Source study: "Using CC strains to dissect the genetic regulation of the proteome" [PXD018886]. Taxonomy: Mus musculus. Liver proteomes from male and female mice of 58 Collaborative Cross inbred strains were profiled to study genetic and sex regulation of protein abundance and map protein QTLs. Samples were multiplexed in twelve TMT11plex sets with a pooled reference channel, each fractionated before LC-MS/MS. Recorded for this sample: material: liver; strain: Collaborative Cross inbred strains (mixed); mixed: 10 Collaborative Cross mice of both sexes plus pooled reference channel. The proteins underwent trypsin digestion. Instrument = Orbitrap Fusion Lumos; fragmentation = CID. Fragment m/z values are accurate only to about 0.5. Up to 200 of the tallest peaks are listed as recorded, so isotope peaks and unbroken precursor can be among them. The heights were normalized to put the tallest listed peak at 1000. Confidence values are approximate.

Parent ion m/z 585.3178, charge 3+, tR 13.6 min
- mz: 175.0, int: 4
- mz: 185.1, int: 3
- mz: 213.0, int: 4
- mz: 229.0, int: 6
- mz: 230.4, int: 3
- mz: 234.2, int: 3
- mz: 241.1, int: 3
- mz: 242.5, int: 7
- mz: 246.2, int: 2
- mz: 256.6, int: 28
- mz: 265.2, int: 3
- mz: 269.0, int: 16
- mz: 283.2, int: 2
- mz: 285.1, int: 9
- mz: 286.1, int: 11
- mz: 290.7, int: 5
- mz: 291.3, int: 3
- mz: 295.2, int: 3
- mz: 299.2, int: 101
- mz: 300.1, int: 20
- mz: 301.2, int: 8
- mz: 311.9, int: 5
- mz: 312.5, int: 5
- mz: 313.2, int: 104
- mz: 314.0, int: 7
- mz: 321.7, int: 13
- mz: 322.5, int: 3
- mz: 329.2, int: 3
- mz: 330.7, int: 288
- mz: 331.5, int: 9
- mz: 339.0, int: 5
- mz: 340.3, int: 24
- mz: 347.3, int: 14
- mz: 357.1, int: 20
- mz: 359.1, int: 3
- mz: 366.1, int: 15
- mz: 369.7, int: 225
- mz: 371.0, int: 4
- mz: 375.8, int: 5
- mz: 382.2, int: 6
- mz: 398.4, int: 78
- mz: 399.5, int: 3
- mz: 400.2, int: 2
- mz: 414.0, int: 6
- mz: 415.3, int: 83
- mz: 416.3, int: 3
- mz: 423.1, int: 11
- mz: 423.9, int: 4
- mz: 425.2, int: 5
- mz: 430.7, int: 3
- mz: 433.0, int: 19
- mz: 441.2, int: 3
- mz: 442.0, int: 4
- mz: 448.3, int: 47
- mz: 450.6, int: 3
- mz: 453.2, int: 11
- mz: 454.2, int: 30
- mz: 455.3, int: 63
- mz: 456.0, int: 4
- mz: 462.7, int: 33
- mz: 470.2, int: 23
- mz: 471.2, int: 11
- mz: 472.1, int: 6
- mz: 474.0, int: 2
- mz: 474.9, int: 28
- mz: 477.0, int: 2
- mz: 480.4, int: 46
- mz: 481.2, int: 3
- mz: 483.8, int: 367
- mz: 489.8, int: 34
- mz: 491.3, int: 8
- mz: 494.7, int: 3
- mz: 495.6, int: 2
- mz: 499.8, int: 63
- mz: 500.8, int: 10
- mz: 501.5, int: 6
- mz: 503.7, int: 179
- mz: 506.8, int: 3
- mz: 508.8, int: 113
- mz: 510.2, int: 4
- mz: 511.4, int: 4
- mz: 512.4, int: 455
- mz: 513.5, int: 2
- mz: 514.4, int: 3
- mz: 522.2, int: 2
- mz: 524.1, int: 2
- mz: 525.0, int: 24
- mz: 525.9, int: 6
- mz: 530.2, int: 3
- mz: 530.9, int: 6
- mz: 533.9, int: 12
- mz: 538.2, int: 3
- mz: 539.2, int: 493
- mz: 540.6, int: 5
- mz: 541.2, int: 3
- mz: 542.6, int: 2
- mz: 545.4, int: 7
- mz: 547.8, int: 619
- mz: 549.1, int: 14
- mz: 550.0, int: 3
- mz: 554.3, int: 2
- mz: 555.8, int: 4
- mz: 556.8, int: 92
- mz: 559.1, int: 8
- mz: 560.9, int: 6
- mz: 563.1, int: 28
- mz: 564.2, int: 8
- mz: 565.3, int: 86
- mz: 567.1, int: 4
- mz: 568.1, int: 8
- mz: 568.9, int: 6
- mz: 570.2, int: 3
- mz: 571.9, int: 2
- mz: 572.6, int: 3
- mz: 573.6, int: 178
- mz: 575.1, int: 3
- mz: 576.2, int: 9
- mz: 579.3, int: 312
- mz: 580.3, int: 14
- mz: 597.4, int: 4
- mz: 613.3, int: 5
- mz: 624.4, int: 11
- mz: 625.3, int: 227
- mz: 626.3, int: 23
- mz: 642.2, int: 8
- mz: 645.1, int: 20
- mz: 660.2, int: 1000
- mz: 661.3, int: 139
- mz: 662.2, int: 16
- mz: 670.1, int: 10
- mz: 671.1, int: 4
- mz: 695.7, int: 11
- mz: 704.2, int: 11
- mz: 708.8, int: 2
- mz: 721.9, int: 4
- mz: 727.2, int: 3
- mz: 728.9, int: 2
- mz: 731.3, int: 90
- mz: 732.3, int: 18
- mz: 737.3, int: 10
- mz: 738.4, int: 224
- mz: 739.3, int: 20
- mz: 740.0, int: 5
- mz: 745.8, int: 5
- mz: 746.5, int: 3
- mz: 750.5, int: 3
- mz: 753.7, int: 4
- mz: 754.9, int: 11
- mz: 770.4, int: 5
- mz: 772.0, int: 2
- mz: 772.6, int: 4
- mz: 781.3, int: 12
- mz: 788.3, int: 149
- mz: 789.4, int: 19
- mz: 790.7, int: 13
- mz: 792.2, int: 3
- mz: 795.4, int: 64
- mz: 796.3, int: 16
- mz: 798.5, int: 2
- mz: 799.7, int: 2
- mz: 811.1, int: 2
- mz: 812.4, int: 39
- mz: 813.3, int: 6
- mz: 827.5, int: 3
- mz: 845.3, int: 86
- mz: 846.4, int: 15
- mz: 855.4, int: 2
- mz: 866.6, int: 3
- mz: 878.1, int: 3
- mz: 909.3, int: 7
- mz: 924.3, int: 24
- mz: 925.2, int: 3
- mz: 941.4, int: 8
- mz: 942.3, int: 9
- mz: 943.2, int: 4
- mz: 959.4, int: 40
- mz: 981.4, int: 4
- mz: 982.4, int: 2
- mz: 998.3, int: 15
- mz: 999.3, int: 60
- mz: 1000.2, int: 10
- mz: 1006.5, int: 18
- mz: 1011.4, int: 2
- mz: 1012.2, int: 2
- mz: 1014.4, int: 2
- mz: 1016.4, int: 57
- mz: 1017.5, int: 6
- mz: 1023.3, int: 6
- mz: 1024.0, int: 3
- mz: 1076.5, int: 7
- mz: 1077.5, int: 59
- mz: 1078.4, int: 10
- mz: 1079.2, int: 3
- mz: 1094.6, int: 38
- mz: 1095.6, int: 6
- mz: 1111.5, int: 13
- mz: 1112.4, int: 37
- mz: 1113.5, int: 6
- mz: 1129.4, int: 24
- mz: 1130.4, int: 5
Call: [+229.1629]-ANPIIGNGGAPDTTAR
ID confidence: 0.99
Modifications: a TMT 6/10/11-plex tag on the N-terminus | Calculated monoisotopic mass: 1752.9322 Da | Precursor mass error: -0.3 ppm | Bonds covered: 10 of 15
Assignments: b4(2+) (313.2), y6(2+) (330.7), b5(2+) (369.7), b2 (415.3), b2 M+1 (416.3), y4 (448.3), b8-H2O(2+) (474.9), y10(2+) (480.4), b8(2+) (483.8), y11-H2O(2+) (499.8), b9-H2O(2+) or b9-NH3(2+) (503.7), y11(2+) (508.8), b9(2+) (512.4), b10-H2O(2+) (539.2), b10(2+) (547.8), y5 (563.1), y5 M+1 (564.2), y12(2+) (565.3), p-H2O(3+) (579.3), b4 (625.3), b4 M+1 (626.3), y6 (660.2), y6 M+1 (661.3), y7 (731.3), y7 M+1 (732.3), b5 (738.4), b5 M+1 (739.3), y8 (788.3), y8 M+1 (789.4), b6 (795.4), b6 M+1 (796.3), y9 (845.3), y9 M+1 (846.4), y10 (959.4), y11 (1016.4), y11 M+1 (1017.5), b10-NH3 (1077.5), b10-NH3 M+1 (1078.4), b10 (1094.6), b10 M+1 (1095.6), y12-NH3 (1112.4), y12-NH3 M+1 (1113.5), y12 (1129.4), y12 M+1 (1130.4)